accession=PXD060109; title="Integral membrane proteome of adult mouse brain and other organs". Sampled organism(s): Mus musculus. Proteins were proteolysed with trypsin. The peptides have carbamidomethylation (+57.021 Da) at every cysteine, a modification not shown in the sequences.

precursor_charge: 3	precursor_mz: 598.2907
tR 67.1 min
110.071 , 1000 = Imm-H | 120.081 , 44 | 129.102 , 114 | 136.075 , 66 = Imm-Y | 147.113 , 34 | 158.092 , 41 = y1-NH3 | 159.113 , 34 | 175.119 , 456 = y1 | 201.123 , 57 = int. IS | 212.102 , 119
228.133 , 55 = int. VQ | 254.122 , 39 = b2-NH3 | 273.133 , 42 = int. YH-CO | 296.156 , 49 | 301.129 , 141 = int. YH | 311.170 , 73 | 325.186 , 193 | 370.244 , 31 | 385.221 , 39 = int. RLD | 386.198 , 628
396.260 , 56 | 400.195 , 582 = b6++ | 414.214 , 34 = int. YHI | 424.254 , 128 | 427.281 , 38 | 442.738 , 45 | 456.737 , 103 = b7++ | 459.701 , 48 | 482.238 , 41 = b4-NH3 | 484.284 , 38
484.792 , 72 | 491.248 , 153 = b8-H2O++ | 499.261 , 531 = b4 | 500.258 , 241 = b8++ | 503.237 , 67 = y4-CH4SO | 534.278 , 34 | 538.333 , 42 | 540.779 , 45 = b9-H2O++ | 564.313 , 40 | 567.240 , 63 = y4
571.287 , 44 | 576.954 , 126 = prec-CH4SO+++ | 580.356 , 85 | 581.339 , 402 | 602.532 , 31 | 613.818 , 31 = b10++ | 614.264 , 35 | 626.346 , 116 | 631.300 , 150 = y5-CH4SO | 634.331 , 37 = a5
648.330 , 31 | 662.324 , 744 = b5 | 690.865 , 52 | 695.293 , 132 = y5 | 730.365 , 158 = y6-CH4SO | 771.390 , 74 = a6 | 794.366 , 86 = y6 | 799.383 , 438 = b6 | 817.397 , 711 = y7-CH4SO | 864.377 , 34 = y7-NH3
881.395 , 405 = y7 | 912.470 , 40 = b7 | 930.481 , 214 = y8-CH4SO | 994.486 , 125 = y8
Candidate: NRLDYHISVQNM[+15.9949]MR
Match confidence: tentative, 55%
Other candidates: NRLDYHISVQNMM[+15.9949]R (tentative, 40%)
Too few site-determining ions to place the modification firmly.
Source protein: ATP synthase peripheral stalk subunit b, mitochondrial (Atp5pb, Q9CQQ7)
Location: 195-208
Organism: Mus musculus